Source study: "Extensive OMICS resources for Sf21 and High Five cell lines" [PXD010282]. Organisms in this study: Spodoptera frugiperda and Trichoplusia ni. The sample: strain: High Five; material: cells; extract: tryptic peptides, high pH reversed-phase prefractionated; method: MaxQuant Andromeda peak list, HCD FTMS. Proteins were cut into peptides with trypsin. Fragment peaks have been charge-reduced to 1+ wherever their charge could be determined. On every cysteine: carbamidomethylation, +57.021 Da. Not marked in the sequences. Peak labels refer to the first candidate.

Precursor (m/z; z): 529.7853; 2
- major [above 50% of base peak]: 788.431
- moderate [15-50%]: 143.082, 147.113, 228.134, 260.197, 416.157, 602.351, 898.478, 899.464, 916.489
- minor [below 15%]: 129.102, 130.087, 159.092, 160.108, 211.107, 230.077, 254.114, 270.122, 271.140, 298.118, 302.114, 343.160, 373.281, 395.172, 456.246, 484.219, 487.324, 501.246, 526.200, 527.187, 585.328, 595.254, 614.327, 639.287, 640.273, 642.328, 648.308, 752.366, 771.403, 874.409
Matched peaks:
788.43 y6
898.48 y7-18
602.35 y5
899.46 y7-17
916.49 y7
147.11 y1
228.13 int(NI)
143.08 b1
260.20 y2
416.16 int(WDN)
487.32 y4
271.14 b2
343.16 int(DNI)
130.09 y1-17
159.09 Imm-W
129.10 y1-18
373.28 y3
771.40 y6-17
230.08 int(DN)
456.25 int(DNIL)
254.11 b2-17
585.33 y5-17
302.11 int(WD)
Possible sequences: {"[Carbamyl]-VQWDNILK": "85%"}
Modifications: carbamylation on the N-terminus
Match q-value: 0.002
Observed mass: 1057.556 Da
Order taken from the database: none